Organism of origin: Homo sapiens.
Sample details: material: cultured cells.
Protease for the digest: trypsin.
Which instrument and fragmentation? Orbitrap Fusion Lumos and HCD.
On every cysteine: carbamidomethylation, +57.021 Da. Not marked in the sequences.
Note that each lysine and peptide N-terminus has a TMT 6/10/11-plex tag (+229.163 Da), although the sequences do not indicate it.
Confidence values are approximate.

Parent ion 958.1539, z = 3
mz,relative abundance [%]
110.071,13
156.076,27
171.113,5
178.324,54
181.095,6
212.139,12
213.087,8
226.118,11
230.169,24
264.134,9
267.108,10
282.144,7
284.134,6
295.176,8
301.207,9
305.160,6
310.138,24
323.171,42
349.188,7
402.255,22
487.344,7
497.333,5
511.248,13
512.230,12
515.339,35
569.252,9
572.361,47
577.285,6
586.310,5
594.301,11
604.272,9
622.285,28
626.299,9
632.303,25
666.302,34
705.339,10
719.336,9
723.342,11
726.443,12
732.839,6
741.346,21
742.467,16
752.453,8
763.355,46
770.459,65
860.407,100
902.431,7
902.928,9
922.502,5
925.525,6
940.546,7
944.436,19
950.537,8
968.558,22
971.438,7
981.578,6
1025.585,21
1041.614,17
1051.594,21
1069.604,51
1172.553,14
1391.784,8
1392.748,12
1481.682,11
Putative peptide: ATLGPTPTTPPQPPDPSQPPPGPMQH
Est. probability: 0.99
Mods: only the fixed ones
Chemical formula: C125[13C]4H199N32[15N]O39S
Precursor error: -1.0 ppm
Share of listed intensity explained: 75%
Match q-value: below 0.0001
Source protein: E3 ubiquitin-protein ligase PPP1R11 (PPP1R11, O60927)
Residues: 101-126
Residues the ladder does not order: P5-T6, P7-T8, P10-Q12, P13-D15, P16-Q18, P23-M24
Fragment ions:
110.07: immonium H
156.08: y1+
171.11: int. LG
213.09: int. PD
226.12: int. PQ
230.17: cleaved tag
267.11: y2-NH3+
284.13: y2+
301.21: b1+
310.14: int. PPD
323.17: int. PPQ
349.19: int. PPPG
402.26: b2+
487.34: a3+
497.33: b3-H2O+
512.23: y4+
515.34: b3+
569.25: y5+
572.36: b4+
622.29: int. PPDPSQ
632.30: int. PPQPPD
666.30: y6+
741.35: y14++
742.47: a6+
752.45: b6-H2O+
763.36: y7+
770.46: b6+
860.41: y8+
902.43: y17++
902.93: y17++ iso1
944.44: y18-NH3++
968.56: b8+
971.44: y9-NH3+
1041.61: a9+
1051.59: b9-H2O+
1069.60: b9+
1172.55: y11+
1481.68: y14+